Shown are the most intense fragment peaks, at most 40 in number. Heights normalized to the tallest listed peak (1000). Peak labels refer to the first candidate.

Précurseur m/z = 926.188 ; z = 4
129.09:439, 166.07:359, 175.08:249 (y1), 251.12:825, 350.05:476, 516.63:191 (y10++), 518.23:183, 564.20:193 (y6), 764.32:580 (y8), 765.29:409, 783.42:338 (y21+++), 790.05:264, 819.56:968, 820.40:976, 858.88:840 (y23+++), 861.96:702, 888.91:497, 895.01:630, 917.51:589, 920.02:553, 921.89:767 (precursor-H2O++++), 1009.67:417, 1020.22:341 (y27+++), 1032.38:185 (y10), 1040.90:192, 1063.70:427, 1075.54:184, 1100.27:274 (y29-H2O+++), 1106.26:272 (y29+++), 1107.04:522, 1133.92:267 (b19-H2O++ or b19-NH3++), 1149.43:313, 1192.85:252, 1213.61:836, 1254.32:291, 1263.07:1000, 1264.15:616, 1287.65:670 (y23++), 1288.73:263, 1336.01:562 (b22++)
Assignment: KEKEEEELLPESERPEMLSEQEHMSISGSSAR, 0.90
Modifications: none | Elemental formula: C152H249N43O60S2 | Monoisotopic mass: 3700.7196 Da | Explained intensity: 30% | Bond coverage: 8 of 31 | Residues whose order the peaks leave open: K1-K3, E6-L9, P10-E11, S12-E22, H23-M24, S25-I26, S27-A31

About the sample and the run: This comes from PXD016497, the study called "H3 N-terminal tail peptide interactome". Source organism: Xenopus laevis. Sample details: material: egg extract; extract: biotinylated H3.3 N-terminal tail peptide pull-down, streptavidin beads. Cleaved with trypsin. Instrument and fragmentation method: Orbitrap Fusion, HCD. Expect fragment mass errors of up to 0.5 m/z.